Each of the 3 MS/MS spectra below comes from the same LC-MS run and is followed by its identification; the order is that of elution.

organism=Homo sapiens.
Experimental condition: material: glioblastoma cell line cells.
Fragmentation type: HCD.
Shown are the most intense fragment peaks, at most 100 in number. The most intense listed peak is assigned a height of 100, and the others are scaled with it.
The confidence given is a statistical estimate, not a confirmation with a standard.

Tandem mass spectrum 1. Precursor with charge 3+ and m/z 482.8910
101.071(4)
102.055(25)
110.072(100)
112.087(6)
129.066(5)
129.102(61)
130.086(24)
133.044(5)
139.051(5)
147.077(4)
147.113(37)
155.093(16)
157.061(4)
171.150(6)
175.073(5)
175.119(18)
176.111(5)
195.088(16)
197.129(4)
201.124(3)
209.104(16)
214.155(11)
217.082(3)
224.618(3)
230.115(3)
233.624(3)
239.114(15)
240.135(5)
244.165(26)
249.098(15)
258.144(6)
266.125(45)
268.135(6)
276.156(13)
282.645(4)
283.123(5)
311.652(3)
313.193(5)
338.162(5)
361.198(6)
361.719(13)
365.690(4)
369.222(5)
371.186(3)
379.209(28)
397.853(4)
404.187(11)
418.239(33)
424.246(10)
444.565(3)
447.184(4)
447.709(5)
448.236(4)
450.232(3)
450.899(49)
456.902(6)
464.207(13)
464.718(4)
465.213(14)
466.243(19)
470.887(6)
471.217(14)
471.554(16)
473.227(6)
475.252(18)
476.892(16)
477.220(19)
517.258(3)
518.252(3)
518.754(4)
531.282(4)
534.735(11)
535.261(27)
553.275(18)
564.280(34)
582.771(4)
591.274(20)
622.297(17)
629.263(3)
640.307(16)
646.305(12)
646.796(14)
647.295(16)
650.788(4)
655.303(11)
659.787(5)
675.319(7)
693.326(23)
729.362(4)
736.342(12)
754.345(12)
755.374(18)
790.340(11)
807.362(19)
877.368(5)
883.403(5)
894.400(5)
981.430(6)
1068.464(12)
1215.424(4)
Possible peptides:
#1 HQISSSNEC[Carbamidomethyl]KEK: probable
Modified residues: carbamidomethylation on C9
Precursor error: -3.9 ppm
Cleavages seen: 10 of 11
Marked peaks:
110.072,imm. H
129.102,y1-H2O+
266.125,b2+
147.113,y1+
564.280,y4+
379.209,b3+
535.261,b5-H2O+
102.055,imm. E
130.086,y1-NH3+
693.326,y5+
591.274,y10++
807.362,y6+
477.220,precursor-NH3+++
466.243,b4+
553.275,b5+
622.297,b6-H2O+
640.307,b6+
647.295,y11-NH3++ isotope
476.892,precursor-H2O+++
249.098,b2-NH3+
646.796,y11-NH3++
276.156,y2+
754.345,b7+
1068.464,y9+
646.305,y11-H2O++
736.342,b7-H2O+
790.340,y6-NH3+
404.187,y6++
534.735,y9++
655.303,y11++
675.319,y5-H2O+
361.198,b3-H2O+
981.430,y8+
268.135,b5-H2O++
258.144,y2-H2O+
447.709,y7++
877.368,y7-NH3+
133.044,imm. C(cam)
894.400,y7+
338.162,y5-H2O++
175.073,internal-SS
448.236,b4-H2O+
282.645,y4++
101.071,imm. Q
157.061,internal-SS-H2O
582.771,y10-NH3++
147.077,internal-SS-CO
650.788,b11++
224.618,b4-H2O++
201.124,internal-IS
233.624,b4++
311.652,b6-H2O++

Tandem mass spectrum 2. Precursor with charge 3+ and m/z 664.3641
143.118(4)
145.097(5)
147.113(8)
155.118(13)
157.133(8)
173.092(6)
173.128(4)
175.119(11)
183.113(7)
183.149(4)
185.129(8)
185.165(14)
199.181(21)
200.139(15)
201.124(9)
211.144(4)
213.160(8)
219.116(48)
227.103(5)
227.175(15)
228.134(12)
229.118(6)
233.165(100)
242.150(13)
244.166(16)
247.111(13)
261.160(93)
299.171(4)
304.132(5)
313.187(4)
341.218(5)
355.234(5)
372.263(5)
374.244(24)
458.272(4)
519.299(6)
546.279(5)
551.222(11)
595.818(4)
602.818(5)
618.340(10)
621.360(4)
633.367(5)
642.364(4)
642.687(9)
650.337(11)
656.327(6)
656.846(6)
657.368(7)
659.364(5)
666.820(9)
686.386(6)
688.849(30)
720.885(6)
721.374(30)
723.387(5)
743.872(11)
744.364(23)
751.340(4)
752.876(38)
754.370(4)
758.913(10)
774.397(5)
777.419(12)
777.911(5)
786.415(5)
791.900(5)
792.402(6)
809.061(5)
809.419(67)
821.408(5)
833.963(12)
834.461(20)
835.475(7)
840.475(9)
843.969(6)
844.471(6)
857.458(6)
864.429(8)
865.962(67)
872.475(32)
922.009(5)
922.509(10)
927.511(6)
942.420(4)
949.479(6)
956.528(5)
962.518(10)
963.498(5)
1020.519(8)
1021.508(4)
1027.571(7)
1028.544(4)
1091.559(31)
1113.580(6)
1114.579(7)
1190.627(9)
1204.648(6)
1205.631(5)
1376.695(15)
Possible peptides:
#1 FLILQGEVEQIAMM[Oxidation]KPK: probable
#2 FLILQGEVEQIAM[Oxidation]MKPK: unlikely
Modified residues: oxidation on M14
Precursor error: +3.7 ppm
Cleavages seen: 15 of 16
Marked peaks (top candidate):
233.165,a2+
261.160,b2+
865.962,y15++
809.419,y14++
752.876,y13++
1091.559,y9+
688.849,y12++
721.374,y6+
374.244,b3+
744.364,y13-NH3++
199.181,internal-LI-CO
834.461,y7+
244.166,y2+
227.175,internal-LI
1376.695,y12+
242.150,internal-LQ
833.963,y15-CH4SO++
777.419,y14-CH4SO++
743.872,y13-H2O++
650.337,y5+
962.518,y8+
922.509,y16++
201.124,internal-EV-CO
1190.627,y10+
157.133,internal-IA-CO
185.129,internal-IA
147.113,y1+
656.846,y12-CH4SO++
519.299,y4+
229.118,internal-EV
372.263,y3+
355.234,y3-NH3+
546.279,y9++
595.818,y10++
313.187,internal-QIA
299.171,internal-LQG

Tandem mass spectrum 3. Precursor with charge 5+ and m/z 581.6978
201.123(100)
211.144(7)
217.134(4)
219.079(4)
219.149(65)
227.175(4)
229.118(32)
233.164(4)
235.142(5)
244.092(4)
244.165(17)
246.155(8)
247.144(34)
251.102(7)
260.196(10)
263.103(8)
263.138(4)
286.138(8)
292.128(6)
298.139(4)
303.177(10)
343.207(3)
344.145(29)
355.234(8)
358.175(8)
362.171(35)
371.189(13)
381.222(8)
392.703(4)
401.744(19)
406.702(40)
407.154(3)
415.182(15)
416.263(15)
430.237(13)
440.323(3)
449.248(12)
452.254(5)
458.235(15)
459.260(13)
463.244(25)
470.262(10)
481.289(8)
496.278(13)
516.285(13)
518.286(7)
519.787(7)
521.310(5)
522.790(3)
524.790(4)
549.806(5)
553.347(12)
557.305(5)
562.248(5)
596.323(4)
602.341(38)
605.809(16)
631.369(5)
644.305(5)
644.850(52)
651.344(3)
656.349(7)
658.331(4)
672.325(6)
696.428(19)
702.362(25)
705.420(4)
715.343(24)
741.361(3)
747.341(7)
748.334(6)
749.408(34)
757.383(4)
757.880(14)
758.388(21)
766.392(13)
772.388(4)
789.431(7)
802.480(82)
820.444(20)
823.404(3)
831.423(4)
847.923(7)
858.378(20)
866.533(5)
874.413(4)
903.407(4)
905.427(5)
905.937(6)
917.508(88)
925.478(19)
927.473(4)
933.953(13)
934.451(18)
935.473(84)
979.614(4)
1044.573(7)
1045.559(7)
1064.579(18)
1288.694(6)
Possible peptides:
#1 AM[Oxidation]KPEAAPLLGDYQDPFWNLLHHPK: confident
Modified residues: oxidation on M2
Precursor error: +3.4 ppm
Cleavages seen: 16 of 24
Marked peaks:
644.850,y10++
406.702,b8++
463.244,b9++
702.362,y11++
715.343,b7+
758.388,y12-NH3++ isotope
925.478,b9+
934.451,y15++ isotope
244.165,y2+
605.809,b12++
757.880,y12-NH3++
933.953,y15++
430.237,y10+++
496.278,internal-PLLGD
766.392,y12++
358.175,b7++
381.222,y3+
286.138,internal-LGD
519.787,b10++
518.286,y4+
847.923,y13++
1044.573,y8+
1288.694,y10+
644.305,b6+
631.369,y5+
596.323,y9++
658.331,internal-PFWNL
219.079,b2+
757.383,y12-H2O++
298.139,internal-PEA
407.154,internal-DYQ
522.790,y8++
651.344,b7-CH4SO+